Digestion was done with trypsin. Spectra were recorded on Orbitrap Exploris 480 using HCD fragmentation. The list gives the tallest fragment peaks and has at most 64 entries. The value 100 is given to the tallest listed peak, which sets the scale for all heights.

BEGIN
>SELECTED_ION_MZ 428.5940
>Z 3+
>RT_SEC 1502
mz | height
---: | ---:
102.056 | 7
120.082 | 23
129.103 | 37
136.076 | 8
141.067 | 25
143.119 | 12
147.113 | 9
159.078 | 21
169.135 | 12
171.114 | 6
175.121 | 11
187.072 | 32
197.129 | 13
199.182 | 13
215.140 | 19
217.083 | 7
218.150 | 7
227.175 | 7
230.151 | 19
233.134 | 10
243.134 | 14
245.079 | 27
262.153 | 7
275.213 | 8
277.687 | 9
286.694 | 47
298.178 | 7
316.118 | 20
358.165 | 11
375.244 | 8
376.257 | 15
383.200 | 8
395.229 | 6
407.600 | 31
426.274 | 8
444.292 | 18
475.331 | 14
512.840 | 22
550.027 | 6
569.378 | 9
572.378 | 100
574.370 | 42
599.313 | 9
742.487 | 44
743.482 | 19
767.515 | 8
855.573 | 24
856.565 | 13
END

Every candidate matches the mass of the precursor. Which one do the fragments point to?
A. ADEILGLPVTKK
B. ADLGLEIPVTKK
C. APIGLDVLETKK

Candidate A. The counts of b and y ions that match are 11 for A, 8 for B and 3 for C.

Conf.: 99%
Interpreted peaks: 572.378 [y5]; 286.694 [y5++]; 742.487 [y7]; 129.103 [y1-H2O]; 187.072 [b2]; 245.079 [int. DE]; 855.573 [y8]; 159.078 [a2]; 316.118 [b3]; 215.140 [int. EI-CO]; 230.151 [int. TK]; 376.257 [y3]; 475.331 [y4]; 243.134 [int. EI]; 197.129 [int. PV]; 199.182 [int. IL-CO]; 169.135 [int. PV-CO]; 143.119 [int. LG-CO]; 358.165 [int. DEI]; 277.687 [y5-H2O++]; 599.313 [b6]; 147.113 [y1]; 275.213 [y2]; 426.274 [int. PVTK]; 217.083 [int. DE-CO]; 298.178 [int. PVT]; 102.056 [imm. E]; 227.175 [int. IL]; 171.114 [int. LG]